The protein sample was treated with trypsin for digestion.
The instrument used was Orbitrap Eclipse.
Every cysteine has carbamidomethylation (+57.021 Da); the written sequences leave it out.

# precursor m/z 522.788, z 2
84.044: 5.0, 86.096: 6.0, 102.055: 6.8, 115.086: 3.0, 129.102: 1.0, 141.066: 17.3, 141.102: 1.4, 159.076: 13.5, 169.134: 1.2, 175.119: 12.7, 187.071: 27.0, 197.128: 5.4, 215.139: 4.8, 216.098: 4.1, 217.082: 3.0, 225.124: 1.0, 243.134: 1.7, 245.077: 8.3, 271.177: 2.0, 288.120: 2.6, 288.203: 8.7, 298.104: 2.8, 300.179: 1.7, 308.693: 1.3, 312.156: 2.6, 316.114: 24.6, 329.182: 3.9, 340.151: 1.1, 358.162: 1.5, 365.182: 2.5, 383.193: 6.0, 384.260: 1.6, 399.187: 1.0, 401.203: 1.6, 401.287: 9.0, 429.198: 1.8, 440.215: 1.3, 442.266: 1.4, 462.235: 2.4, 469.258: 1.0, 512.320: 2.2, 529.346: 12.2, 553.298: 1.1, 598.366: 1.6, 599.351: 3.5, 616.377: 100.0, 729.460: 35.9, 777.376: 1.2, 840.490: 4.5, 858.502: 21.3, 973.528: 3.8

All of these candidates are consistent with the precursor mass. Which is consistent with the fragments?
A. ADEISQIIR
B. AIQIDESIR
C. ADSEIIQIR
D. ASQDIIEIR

Candidate A, ADEISQIIR. Number of matched b and y ions: 12 for A, 3 for B, 6 for C and 4 for D.

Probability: 99%
Peak annotations:
  616.377 y(5)
  729.460 y(6)
  187.071 b(2)
  316.114 b(3)
  858.502 y(7)
  159.076 a(2)
  175.119 y(1)
  529.346 y(4)
  401.287 y(3)
  288.203 y(2)
  245.077 int(DE)
  102.055 immonium E
  86.096 immonium L/I
  84.044 immonium E-H2O
  215.139 int(EI-CO)
  840.490 y(7)-H2O
  216.098 int(SQ)
  329.182 int(ISQ)
  973.528 y(8)
  599.351 y(5)-NH3
  217.082 int(DE-CO)
  298.104 b(3)-H2O
  288.120 a(3)
  512.320 y(4)-NH3
  271.177 y(2)-NH3
  429.198 b(4)
  300.179 y(5)-NH3²⁺
  243.134 int(EI)
  401.203 a(4)
  598.366 y(5)-H2O
  384.260 y(3)-NH3
  358.162 int(DEI)
  442.266 int(ISQI)
  308.693 y(5)²⁺
  340.151 int(DEI-H2O)
  225.124 int(EI-H2O)